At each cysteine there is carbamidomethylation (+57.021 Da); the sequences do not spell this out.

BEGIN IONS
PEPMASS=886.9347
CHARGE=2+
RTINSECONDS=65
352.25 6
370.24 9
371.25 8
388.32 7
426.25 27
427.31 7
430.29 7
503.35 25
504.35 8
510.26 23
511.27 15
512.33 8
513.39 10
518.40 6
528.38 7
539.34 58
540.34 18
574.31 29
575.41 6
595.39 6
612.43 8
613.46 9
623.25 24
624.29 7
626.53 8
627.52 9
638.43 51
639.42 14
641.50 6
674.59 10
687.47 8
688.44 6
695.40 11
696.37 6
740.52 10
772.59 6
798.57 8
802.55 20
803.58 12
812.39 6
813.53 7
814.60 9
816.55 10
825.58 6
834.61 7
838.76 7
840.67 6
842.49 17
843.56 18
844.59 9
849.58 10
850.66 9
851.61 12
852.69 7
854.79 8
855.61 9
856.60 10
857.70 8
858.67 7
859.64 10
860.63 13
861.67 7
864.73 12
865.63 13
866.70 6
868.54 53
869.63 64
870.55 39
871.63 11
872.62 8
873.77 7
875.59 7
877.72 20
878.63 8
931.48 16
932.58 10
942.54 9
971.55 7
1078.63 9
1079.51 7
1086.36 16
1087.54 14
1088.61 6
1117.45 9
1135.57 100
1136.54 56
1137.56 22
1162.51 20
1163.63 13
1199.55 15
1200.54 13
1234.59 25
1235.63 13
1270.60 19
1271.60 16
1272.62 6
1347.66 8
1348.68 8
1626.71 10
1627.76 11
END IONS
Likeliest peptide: [+26.0157]-AAGAELVGM[+15.9949]EDLADQIK - fairly confident
Mods: an acetaldehyde adduct on the N-terminus and oxidation on M9; Monoisotopic mass: 1771.8662 Da; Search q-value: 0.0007
Peak annotations: 1135.57 -> y10, 539.34 -> b6, 1136.54 -> y10 13C, 638.43 -> b7, 574.31 -> y5, 426.25 -> b5, 503.35 -> y4, 1234.59 -> y11, 802.55 -> y7, 1270.60 -> b13, 540.34 -> b6 13C, 842.49 -> b9, 1271.60 -> b13 13C, 931.48 -> y8, 1199.55 -> b12, 639.42 -> b7 13C, 1200.54 -> b12 13C, 1235.63 -> y11 13C, 803.58 -> y7 13C, 1627.76 -> b16 13C, 695.40 -> b8, 932.58 -> y8 13C, 1626.71 -> b16, 674.59 -> y12²⁺, 370.24 -> y3-H2O, 1078.63 -> y9, 1347.66 -> y12, 1348.68 -> y12 13C, 504.35 -> y4 13C, 687.47 -> y6, 388.32 -> y3, 971.55 -> b10, 427.31 -> b5 13C, 1079.51 -> y9 13C, 575.41 -> y5 13C, 696.37 -> b8 13C

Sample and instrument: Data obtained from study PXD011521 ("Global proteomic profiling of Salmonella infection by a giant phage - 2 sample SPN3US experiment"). The peptides come from proteins digested with trypsin. The mass spectrometer used for acquisition was LTQ Orbitrap Velos. Fragments were measured at unit resolution, so match them within 0.5 m/z.